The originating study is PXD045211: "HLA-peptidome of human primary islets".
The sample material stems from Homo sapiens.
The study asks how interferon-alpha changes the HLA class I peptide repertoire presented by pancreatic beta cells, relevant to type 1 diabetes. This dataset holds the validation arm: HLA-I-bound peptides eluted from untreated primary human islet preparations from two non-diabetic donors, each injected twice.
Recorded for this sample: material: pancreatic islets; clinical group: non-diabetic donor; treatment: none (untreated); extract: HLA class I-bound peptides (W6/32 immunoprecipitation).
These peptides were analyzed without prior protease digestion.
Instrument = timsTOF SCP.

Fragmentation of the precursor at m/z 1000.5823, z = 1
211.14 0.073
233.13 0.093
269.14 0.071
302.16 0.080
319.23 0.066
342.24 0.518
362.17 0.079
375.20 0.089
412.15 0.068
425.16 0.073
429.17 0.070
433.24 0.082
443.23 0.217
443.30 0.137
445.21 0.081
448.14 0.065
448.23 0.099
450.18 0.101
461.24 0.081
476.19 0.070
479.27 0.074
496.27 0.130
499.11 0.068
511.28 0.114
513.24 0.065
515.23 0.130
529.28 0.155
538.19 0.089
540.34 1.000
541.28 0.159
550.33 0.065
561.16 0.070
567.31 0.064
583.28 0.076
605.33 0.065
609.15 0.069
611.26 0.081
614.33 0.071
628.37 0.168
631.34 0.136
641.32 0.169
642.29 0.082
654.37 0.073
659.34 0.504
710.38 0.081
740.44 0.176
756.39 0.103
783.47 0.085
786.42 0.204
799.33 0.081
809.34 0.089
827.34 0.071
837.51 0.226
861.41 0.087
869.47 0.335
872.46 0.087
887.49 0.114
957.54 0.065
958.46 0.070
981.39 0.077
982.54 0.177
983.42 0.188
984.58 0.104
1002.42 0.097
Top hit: YPSLPTPLL [almost certain, 99%]
PTMs: none | Formula: C49H77N9O13 | Calculated mass: 999.5641 Da | Precursor error: +10.9 ppm | Share of listed intensity explained: 49% | Cleavages seen: 7 of 8 | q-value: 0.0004
Peak assignments:
211.14 0.073 <internal LP>
233.13 0.093 <a2>
269.14 0.071 <none>
302.16 0.080 <none>
319.23 0.066 <none>
342.24 0.518 <y3>
362.17 0.079 <none>
375.20 0.089 <none>
412.15 0.068 <none>
425.16 0.073 <none>
429.17 0.070 <none>
433.24 0.082 <a4>
443.23 0.217 <b4-18>
443.30 0.137 <y4>
445.21 0.081 <none>
448.14 0.065 <none>
448.23 0.099 <none>
450.18 0.101 <none>
461.24 0.081 <b4>
476.19 0.070 <none>
479.27 0.074 <none>
496.27 0.130 <internal PSLPT>
499.11 0.068 <none>
511.28 0.114 <none>
513.24 0.065 <none>
515.23 0.130 <none>
529.28 0.155 <none>
538.19 0.089 <none>
540.34 1.000 <y5>
541.28 0.159 <none>
550.33 0.065 <none>
561.16 0.070 <none>
567.31 0.064 <none>
583.28 0.076 <none>
605.33 0.065 <none>
609.15 0.069 <none>
611.26 0.081 <none>
614.33 0.071 <none>
628.37 0.168 <none>
631.34 0.136 <a6>
641.32 0.169 <b6-18>
642.29 0.082 <none>
654.37 0.073 <none>
659.34 0.504 <b6>
710.38 0.081 <none>
740.44 0.176 <y7>
756.39 0.103 <b7>
783.47 0.085 <none>
786.42 0.204 <none>
799.33 0.081 <none>
809.34 0.089 <none>
827.34 0.071 <none>
837.51 0.226 <y8>
861.41 0.087 <none>
869.47 0.335 <b8>
872.46 0.087 <none>
887.49 0.114 <none>
957.54 0.065 <none>
958.46 0.070 <none>
981.39 0.077 <none>
982.54 0.177 <p-18>
983.42 0.188 <none>
984.58 0.104 <none>
1002.42 0.097 <none>